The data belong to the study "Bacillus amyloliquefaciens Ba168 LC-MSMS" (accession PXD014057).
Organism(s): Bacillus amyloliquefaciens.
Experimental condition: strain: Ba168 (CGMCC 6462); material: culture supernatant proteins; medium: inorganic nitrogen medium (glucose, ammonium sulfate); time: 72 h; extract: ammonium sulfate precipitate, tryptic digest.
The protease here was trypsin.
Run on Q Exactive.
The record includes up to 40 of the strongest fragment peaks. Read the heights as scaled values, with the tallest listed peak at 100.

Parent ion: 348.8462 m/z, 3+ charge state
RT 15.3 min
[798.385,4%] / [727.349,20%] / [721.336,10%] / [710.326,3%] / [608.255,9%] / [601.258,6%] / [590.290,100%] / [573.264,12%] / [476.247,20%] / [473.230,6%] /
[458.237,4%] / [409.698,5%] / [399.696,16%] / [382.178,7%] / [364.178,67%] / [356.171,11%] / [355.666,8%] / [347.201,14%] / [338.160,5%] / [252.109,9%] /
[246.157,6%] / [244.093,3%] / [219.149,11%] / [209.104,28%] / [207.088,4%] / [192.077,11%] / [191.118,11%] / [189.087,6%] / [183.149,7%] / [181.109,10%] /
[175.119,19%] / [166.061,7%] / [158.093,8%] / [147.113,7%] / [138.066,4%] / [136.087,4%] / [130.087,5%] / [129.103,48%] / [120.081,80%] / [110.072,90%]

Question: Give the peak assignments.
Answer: 590.290 is y5; 110.072 is imm H; 120.081 is imm F; 364.178 is y6++; 209.104 is AH internal; 476.247 is y4; 727.349 is y6; 175.119 is y1; 399.696 is y7++; 347.201 is y3; 573.264 is y5-NH3; 356.171 is FAH internal; 219.149 is a2; 181.109 is AH-CO internal; 252.109 is HN internal; 158.093 is y1-NH3; 355.666 is y6-NH3++; 473.230 is y8++; 246.157 is y2; 458.237 is y4-H2O; 798.385 is y7; 244.093 is NE internal; 710.326 is y6-NH3

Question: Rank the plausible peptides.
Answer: VFAHNETAR
Chance of being right: 99%

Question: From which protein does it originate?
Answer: Hypothetical YycN protein (yycN, A3KLB2), residues 129 to 137 (shared; other genes: 2).

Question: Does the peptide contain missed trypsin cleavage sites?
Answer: No, none.